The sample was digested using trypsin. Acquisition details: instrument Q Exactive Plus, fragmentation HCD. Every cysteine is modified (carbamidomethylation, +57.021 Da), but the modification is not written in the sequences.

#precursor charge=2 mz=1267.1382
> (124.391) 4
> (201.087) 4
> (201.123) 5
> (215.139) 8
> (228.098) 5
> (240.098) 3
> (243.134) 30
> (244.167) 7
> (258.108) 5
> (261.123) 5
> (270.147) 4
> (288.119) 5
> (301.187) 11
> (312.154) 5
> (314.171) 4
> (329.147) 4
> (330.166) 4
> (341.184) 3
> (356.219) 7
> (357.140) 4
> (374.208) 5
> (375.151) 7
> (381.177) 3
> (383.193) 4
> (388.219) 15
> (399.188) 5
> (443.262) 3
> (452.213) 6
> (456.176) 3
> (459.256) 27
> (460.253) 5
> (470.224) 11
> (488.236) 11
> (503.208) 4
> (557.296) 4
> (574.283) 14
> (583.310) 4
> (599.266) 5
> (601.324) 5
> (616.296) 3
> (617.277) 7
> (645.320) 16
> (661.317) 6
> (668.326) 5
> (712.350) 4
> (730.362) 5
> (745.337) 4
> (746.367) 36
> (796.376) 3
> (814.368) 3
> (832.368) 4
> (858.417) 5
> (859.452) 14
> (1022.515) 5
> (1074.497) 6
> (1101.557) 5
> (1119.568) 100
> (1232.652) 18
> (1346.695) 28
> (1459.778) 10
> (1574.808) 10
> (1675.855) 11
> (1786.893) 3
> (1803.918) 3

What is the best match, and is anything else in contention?
IELSSAEQTDINLPYITADASGPK
Match confidence: 0.99

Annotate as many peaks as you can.
201.087 AE internal | 201.123 LS internal | 215.139 a2 | 240.098 EQ-H2O internal | 243.134 b2 | 244.167 y2 | 258.108 EQ internal | 261.123 PY internal | 288.119 SAE internal | 301.187 y3 | 312.154 ELS-H2O internal | 329.147 AEQ internal | 330.166 ELS internal | 356.219 b3 | 374.208 LPY internal | 375.151 SSAE internal | 388.219 y4 | 459.256 y5 | 574.283 y6 | 583.310 b6-H2O | 601.324 b6 | 645.320 y7 | 661.317 PYITAD internal | 712.350 b7-H2O | 730.362 b7 | 746.367 y8 | 858.417 b8 | 859.452 y9 | 1022.515 y10 | 1074.497 b10 | 1101.557 y11-H2O | 1119.568 y11 | 1232.652 y12 | 1346.695 y13 | 1459.778 y14 | 1574.808 y15 | 1675.855 y16 | 1786.893 y17-NH3 | 1803.918 y17

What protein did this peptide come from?
Chaperone protein DnaK (dnaK, A0A177M6J1, Methylomonas methanica), residues 271 to 294 (shared; other genes: 1).